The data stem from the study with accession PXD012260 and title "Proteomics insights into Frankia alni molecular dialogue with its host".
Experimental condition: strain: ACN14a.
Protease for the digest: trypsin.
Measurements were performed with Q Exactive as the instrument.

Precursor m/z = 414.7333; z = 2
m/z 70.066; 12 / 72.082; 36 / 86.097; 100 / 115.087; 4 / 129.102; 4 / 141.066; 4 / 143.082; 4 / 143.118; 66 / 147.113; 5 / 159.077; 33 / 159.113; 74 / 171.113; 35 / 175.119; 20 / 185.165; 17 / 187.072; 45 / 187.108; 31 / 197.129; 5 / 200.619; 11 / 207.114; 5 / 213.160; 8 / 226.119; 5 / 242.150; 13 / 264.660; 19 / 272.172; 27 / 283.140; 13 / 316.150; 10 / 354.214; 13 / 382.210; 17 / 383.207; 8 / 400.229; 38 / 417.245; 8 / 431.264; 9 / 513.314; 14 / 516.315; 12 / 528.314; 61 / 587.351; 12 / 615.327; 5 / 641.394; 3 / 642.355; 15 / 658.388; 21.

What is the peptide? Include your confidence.
SVELPAGR (prob. 99%)

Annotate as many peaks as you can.
70.066 → Imm-P
72.082 → Imm-V
86.097 → Imm-L/I
159.113 → a2
175.119 → y1
187.108 → b2
200.619 → y4 2+
226.119 → internal PAG
316.150 → b3
383.207 → y4-NH3
400.229 → y4
513.314 → y5
642.355 → y6
Likely also present: AVAAVIER (2+), giving b2 171.113, b3 242.150, y3 417.245, y4 516.315, y5 587.351, y6 658.388